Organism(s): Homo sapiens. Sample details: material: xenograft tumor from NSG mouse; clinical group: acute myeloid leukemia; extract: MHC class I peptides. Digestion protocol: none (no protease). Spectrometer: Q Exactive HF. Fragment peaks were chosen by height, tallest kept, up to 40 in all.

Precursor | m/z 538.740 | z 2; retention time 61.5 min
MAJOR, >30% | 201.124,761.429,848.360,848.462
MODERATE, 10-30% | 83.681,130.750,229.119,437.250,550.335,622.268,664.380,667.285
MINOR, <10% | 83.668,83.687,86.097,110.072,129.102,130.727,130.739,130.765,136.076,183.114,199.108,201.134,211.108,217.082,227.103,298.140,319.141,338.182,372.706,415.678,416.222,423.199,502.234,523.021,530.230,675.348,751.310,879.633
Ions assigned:
m/z 319.141: y2
m/z 622.268: y5
m/z 751.310: y6
m/z 848.360: y7
m/z 229.119: b2
m/z 415.678: y7-H2O++
m/z 211.108: b2-H2O
m/z 201.124: a2
m/z 530.230: precursor-NH3++
m/z 667.285: internal PETCVH
m/z 86.097: L/I immonium
m/z 110.072: H immonium
m/z 136.076: Y immonium
Top candidate: DIPETCVHY, 0.98
Mods: none; Molecular formula: C47H69N11O16S; Share of listed intensity explained: 41%; Cleavages seen: 4 of 8; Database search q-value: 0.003; Measured neutral mass: 1075.465 Da; Residues whose order the peaks leave open: D1-I2, T5-V7, H8-Y9